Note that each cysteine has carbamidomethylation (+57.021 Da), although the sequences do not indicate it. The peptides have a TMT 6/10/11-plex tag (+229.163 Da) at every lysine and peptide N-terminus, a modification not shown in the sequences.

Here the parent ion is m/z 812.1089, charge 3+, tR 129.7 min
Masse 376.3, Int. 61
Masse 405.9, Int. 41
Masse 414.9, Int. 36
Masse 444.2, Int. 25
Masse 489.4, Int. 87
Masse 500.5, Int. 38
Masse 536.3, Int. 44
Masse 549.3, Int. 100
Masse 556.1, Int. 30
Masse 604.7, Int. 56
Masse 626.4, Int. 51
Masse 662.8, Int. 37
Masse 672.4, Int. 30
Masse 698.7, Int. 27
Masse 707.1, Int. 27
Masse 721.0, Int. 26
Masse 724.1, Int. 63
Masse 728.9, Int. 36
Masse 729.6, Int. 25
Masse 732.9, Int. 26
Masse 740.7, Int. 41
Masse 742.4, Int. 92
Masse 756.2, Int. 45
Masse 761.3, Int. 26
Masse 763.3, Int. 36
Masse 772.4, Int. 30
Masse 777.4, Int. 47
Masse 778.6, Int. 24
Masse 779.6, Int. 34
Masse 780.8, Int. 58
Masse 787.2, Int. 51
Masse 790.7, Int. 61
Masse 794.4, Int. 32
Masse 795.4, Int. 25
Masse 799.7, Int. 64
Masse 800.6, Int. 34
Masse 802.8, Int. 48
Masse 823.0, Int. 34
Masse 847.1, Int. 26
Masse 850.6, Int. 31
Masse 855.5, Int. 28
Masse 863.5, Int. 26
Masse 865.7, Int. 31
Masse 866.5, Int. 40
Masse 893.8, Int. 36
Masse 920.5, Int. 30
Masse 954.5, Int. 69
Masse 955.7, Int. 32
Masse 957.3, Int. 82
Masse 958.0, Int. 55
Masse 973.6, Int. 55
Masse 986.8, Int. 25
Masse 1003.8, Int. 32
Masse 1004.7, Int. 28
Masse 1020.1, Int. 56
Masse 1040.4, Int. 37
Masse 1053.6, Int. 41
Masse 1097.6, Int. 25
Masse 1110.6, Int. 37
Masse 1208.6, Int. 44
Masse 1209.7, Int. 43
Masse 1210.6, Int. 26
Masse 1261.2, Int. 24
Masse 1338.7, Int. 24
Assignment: VDINAPDVGVQGPDW(ox)HLK
Confidence in the match: favoured, 70%
Alternative assignments: VDINAPDVGVQGP(ox)DWHLK [outside chance, 15%]
Protein match: Neuroblast differentiation-associated protein AHNAK (AHNAK, Q09666); Protein positions: 2620-2637; Organism: Homo sapiens
Identified fragments under the best match:
742.4,b(5)
489.4,y(2)
954.5,b(7)
376.3,y(1)
973.6,b(16)^2
626.4,y(3)
1053.6,b(8) or y(17)^2
662.8,y(9)^2
1110.6,b(9)
1040.4,y(6)
955.7,b(7)+i
556.1,b(9)^2
847.1,y(13)^2
1097.6,y(7)
444.2,b(2)

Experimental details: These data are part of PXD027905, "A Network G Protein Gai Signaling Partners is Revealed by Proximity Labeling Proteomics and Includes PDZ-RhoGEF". The sample derives from Homo sapiens. Digested with trypsin. Instrument: Orbitrap Fusion (fragmentation by CID). Fragment m/z values are accurate only to about 0.5.